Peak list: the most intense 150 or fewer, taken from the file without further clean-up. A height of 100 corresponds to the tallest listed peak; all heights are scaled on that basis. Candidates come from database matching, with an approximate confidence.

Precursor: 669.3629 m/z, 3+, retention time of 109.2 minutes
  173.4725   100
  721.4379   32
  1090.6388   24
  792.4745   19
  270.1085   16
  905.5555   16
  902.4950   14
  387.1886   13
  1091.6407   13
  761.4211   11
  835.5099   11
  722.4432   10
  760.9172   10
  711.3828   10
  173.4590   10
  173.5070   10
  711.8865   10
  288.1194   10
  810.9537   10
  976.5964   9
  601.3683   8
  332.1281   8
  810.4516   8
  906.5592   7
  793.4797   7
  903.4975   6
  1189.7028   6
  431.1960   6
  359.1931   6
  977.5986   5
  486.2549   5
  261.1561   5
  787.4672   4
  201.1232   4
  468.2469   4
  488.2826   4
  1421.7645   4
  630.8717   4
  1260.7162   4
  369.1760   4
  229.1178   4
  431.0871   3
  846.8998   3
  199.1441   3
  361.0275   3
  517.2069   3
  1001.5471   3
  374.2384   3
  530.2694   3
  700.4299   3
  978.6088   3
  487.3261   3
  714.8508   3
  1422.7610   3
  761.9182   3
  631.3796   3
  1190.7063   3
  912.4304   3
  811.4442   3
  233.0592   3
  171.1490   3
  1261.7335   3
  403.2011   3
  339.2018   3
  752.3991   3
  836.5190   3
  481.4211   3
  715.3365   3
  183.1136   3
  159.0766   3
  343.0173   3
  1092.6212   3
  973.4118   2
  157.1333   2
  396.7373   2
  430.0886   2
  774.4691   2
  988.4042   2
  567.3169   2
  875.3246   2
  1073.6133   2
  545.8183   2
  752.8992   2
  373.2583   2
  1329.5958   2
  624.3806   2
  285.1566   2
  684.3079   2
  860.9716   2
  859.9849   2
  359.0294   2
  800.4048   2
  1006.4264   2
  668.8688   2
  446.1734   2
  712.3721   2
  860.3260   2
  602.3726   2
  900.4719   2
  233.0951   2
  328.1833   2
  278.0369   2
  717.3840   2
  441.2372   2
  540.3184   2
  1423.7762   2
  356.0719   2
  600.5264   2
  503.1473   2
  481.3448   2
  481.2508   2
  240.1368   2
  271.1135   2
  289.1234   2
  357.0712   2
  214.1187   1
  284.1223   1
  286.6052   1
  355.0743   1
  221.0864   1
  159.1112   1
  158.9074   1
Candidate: GTEVVVC[Carboxymethyl]AVNALAPHLLNK
Reliability: high
Modifications: carboxymethylation on C7 | Chemical formula: C88H148N24O27S | Calculated mass: 2005.0666 Da | Precursor error: +0.1 ppm | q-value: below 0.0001
Annotated peaks: {"159.08": "b2", "261.16": "y2", "270.11": "b3-18", "271.11": "b3-18 M+1", "285.16": "AVN internal", "288.12": "b3", "289.12": "b3 M+1", "332.13": "VC[Carboxymethyl]A internal", "359.19": "a4", "369.18": "b4-18", "374.24": "y3", "387.19": "b4", "396.74": "y7(2+)", "431.20": "VVC[Carboxymethyl]A internal", "446.17": "C[Carboxymethyl]AVN internal", "468.25": "b5-18", "486.25": "b5", "487.33": "y4", "545.82": "y10(2+)", "567.32": "b6-18", "624.38": "y5", "630.87": "y12(2+)", "711.38": "y13(2+)", "711.89": "y13(2+) M+1", "721.44": "y6", "722.44": "y6 M+1", "752.40": "y14-17(2+)", "752.90": "y14-17(2+) M+1", "760.92": "y14(2+)", "761.42": "y14(2+) M+1", "761.92": "y14(2+) M+2", "792.47": "y7", "793.48": "y7 M+1", "810.45": "y15(2+)", "810.95": "y15(2+) M+1", "859.98": "y16(2+)", "905.56": "y8", "906.56": "y8 M+1", "976.60": "y9", "977.60": "y9 M+1", "978.61": "y9 M+2", "1073.61": "y10-17", "1090.64": "y10", "1091.64": "y10 M+1", "1189.70": "y11", "1190.71": "y11 M+1", "1421.76": "y13", "1422.76": "y13 M+1", "1423.78": "y13 M+2"}

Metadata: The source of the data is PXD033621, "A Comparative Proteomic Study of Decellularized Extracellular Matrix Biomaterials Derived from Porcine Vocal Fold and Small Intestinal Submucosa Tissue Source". Material from Sus scrofa was analysed. Sample conditions: material: vocal fold; treatment: decellularized. The proteins had been digested by trypsin. For these measurements the instrument was Orbitrap Fusion.